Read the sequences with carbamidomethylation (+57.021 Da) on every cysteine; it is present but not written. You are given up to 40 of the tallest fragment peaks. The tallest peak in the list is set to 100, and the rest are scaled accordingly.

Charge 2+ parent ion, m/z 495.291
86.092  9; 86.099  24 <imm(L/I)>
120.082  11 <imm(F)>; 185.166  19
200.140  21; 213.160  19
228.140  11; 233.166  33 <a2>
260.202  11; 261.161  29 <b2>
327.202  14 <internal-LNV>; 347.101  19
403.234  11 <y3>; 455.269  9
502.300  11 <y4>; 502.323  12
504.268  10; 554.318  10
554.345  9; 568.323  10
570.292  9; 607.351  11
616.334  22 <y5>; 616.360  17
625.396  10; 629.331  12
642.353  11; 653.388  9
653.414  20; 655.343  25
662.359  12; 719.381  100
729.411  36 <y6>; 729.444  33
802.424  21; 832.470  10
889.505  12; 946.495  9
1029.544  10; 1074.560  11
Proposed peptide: FLLNVLDR, 0.98
Modified residues: none
Calculated mass: 988.5706 Da
Intensity explained: 27%
Backbone bonds with an ion: 4 of 7
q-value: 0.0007

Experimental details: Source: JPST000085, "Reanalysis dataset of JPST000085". The sample originates from Homo sapiens. Deep single-shot proteome profiling of a human induced pluripotent stem cell line using a two-meter monolithic silica C18 capillary column without prefractionation. There are no experimental groups; runs appear to be repeated analyses of three samples. Experimental condition: strain: 585A1 induced pluripotent stem cell line; material: cells. Enzyme: trypsin. Analysis was carried out on TripleTOF 5600.